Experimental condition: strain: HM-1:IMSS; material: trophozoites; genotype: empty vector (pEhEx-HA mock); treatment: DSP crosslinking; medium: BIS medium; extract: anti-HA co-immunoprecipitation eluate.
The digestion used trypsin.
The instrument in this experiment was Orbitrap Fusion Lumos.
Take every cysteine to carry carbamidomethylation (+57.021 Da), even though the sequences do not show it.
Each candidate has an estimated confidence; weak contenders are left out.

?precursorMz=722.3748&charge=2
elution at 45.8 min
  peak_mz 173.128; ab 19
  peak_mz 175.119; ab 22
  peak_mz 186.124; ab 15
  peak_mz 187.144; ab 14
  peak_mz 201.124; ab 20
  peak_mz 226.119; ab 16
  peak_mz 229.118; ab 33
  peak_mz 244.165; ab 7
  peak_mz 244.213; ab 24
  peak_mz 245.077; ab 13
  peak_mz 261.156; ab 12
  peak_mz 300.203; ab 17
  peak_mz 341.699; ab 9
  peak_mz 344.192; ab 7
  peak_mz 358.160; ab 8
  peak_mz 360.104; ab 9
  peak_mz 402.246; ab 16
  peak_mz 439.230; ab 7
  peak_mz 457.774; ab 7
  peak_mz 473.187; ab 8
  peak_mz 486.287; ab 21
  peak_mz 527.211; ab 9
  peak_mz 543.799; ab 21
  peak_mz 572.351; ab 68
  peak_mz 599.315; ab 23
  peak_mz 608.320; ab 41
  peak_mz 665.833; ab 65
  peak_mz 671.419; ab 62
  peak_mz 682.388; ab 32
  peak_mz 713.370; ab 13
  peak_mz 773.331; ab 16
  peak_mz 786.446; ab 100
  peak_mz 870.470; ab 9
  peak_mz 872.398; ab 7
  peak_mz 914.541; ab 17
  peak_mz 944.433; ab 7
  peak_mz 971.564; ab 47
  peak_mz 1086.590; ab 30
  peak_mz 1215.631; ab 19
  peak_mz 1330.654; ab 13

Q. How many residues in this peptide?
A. Number of residues: 13.

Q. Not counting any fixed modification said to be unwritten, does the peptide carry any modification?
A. No.

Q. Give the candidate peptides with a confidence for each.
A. IDEDGKDVGINIR
Certainty: near certain

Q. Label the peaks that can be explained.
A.
175.119 → y1
186.124 → int GK
201.124 → a2
229.118 → b2
245.077 → int DE
358.160 → b3
360.104 → int DED
402.246 → y3
457.774 → y8^2
473.187 → b4
486.287 → y9^2
543.799 → y10^2
572.351 → y5
599.315 → y11-H2O^2
608.320 → y11^2
665.833 → y12^2
671.419 → y6
713.370 → precursor-H2O^2
773.331 → b7
786.446 → y7
872.398 → b8
914.541 → y8
971.564 → y9
1086.590 → y10
1215.631 → y11
1330.654 → y12

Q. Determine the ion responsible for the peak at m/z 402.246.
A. The peak at m/z 402.246 is assigned to y3, which represents the last 3 residues (NIR), charge 1+.

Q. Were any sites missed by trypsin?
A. The peptide has 1, after K6.

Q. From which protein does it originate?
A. ENTH domain-containing protein (EHI_176980, C4LY23), residues 110 to 122; number of other genes with the same peptide: 1.